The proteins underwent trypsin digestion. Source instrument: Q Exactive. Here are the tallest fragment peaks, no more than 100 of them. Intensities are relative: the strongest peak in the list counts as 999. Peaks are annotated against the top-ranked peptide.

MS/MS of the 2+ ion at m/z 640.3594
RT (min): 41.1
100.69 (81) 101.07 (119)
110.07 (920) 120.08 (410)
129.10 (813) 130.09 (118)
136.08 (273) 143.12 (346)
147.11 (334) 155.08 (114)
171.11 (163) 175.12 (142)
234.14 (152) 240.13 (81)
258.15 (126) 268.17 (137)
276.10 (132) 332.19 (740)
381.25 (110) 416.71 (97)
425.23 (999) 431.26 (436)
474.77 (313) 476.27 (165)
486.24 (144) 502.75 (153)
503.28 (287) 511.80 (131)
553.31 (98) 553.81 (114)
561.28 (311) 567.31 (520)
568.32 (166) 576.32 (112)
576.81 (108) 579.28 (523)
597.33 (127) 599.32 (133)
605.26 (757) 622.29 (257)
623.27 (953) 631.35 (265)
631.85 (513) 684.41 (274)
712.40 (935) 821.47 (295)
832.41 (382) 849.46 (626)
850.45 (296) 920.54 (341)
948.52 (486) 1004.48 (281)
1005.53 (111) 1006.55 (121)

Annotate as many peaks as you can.
immonium Q 101.07; immonium H 110.07; y1-H2O 129.10; y1-NH3 130.09; y1 147.11; y2-NH3 258.15; y3 332.19; b7-NH3++ 416.71; b7++ 425.23; y4 431.26; b8++ 474.77; b4 486.24; b9++ 503.28; y10-H2O++ 553.31; y10-H2O++ isotope 553.81; b10++ 567.31; y5 568.32; b5 599.32; parent-H2O++ 631.35; parent-NH3++ 631.85; b6 712.40; b7 849.46; b8 948.52

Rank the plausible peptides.
RAEELIHVGQK
ID confidence: 99%

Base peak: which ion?
m/z 425.23 corresponds to b7++, i.e. the first 7 residues (RAEELIH), charge 2+.

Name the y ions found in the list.
y1, y3, y4 and y5.

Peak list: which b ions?
b4, b5, b6, b7, b8, b9 and b10.